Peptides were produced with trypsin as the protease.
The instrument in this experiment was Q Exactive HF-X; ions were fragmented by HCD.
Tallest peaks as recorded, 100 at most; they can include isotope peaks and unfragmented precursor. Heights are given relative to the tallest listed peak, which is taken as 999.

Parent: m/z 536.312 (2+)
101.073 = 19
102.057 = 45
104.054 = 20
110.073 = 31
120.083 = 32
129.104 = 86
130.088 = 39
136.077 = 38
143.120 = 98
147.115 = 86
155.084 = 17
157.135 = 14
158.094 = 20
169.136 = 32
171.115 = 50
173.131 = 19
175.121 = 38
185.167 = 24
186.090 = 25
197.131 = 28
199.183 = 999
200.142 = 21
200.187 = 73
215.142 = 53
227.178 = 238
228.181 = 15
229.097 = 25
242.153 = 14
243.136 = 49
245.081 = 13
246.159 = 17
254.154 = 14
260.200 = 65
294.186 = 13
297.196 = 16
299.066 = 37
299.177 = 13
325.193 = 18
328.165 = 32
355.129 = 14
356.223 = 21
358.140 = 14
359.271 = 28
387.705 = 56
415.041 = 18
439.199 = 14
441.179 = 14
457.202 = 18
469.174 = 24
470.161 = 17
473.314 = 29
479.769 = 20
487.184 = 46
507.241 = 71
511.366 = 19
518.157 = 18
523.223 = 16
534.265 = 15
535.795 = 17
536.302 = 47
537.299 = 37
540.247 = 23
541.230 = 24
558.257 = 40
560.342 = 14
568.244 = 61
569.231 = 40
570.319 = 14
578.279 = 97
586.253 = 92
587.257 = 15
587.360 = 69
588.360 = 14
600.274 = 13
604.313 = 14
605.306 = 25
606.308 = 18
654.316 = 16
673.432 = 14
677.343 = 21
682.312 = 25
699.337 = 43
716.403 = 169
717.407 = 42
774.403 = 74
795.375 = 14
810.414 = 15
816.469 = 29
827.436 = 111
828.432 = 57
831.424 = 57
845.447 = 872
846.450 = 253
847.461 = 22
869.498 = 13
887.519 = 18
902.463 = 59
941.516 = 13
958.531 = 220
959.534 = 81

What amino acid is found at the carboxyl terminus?
It is lysine (K).

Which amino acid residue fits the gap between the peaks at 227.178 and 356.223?
The spacing comes out at 129.045. That corresponds to glutamate (E), residue mass 129.043.

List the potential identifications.
#1 IIEENNVLK, near certain, 99%

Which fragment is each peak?
147.115: y1, 260.200: y2, 359.271: y3, 473.314: y4, 587.360: y5, 294.186: y5++, 716.403: y6, 845.447: y7, 958.531: y8, 479.769: y8++, 227.178: b2, 356.223: b3, 129.104: y1-H2O, 130.088: y1-NH3, 827.436: y7-H2O, 199.183: a2, 215.142: internal IE-CO, 229.097: internal NN, 243.136: internal IE, 328.165: internal NNV, 358.140: internal ENN, 487.184: internal EENN, 102.057: immonium E, 200.187: a2 iso1, 228.181: b2 iso1, 588.360: y5 iso1, 717.407: y6 iso1, 846.450: y7 iso1, 847.461: y7 iso2, 959.534: y8 iso1

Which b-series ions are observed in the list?
b2 and b3.

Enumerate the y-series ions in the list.
y1, y2, y3, y4, y5, y6, y7 and y8.